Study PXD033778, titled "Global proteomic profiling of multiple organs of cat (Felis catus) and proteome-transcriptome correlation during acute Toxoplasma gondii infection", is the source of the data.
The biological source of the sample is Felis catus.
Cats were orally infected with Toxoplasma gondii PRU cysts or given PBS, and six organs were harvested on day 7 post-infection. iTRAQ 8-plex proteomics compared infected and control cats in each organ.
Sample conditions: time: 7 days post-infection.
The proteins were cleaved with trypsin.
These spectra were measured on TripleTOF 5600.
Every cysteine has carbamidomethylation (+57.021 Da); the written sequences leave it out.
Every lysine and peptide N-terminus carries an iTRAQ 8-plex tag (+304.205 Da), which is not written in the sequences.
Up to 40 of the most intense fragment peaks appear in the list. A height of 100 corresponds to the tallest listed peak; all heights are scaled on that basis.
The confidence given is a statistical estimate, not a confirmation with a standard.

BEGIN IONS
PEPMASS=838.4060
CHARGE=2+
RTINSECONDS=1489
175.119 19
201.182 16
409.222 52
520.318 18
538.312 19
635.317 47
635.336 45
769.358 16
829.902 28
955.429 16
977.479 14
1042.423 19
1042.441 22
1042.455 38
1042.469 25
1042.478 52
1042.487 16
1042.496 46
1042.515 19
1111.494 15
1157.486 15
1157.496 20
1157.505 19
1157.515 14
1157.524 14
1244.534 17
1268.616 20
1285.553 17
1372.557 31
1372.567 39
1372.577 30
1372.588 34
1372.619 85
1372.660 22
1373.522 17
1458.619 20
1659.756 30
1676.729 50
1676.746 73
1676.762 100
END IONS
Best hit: SQNSWSTGDSFR (probable, 90%)
Modifications: only the fixed ones
Theoretical neutral mass: 1674.7905 Da
Precursor error: +4.2 ppm
Share of listed intensity explained: 15%
Backbone bonds with an ion: 5 of 11
Neutral mass: 1674.797 Da
Annotation: y1 = 175.119 | y3 = 409.222 | y7 = 769.358 | prec-NH3++ = 829.902 | y8 = 955.429 | b6-NH3 = 977.479 | y9 = 1042.455